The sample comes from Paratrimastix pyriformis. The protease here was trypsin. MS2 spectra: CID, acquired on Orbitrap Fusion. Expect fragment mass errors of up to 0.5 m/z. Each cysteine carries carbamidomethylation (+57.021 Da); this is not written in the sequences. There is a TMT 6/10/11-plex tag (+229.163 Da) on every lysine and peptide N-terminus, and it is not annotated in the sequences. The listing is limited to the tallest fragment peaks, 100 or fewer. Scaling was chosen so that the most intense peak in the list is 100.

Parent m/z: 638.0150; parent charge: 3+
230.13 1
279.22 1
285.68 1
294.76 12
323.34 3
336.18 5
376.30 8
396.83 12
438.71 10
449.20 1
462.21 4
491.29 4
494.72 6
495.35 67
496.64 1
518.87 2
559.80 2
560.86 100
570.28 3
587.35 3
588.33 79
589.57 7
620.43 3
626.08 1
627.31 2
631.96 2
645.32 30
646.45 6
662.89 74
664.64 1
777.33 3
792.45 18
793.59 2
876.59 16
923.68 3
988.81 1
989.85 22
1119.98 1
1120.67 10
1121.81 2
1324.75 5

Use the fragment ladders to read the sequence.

The precursor has m/z 638.0150 and charge 3+, which gives a neutral mass of 1911.023 Da.

Series: y; read from: C-terminus; start: water plus a proton (19.018):
y1 376.30: +357.28 = K(+229.16)
y2 491.29: +114.99 = D
y3 588.33: +97.04 = P
y4 645.32: +56.99 = G
y5 792.45: +147.13 = F
y6 923.68: +131.23 = M
Delta (MH+ - last y): 988.35 = a gap, left open

Starting from a proton (1.007), the b series reads from the N-terminus:
b? 777.33: +776.32 = a gap, left open
b? 876.59: +99.26 = V
b? 989.85: +113.26 = L/I
b? 1120.67: +130.82 = M
b? 1324.75: +204.08 = perhaps F + G, or G + M(+15.99) (order unknown)
End of the b ladder to MH+ - H2O: 569.27 = a gap, left open

From these steps alone: [776.32]VLMFGPDK. I and L are not distinguished.

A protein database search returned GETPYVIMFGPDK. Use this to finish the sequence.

776.32 Da is (+229.16)-GETPY, whose residues add up to 776.391.
Calculated mass 1911.022 Da; observed 1911.023 Da.

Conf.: 0.99
Fragment annotation: [(376.30, "y1"), (491.29, "y2"), (588.33, "y3"), (294.76, "y3(2+)"), (645.32, "y4"), (323.34, "y4(2+)"), (792.45, "y5"), (396.83, "y5(2+)"), (923.68, "y6"), (462.21, "y6(2+)"), (518.87, "y7(2+)"), (777.33, "b5"), (876.59, "b6"), (438.71, "b6(2+)"), (989.85, "b7"), (495.35, "b7(2+)"), (1120.67, "b8"), (560.86, "b8(2+)"), (1324.75, "b10"), (662.89, "b10(2+)"), (570.28, "y3-H2O"), (627.31, "y4-H2O"), (646.45, "y4+i"), (793.59, "y5+i"), (1121.81, "b8+i")]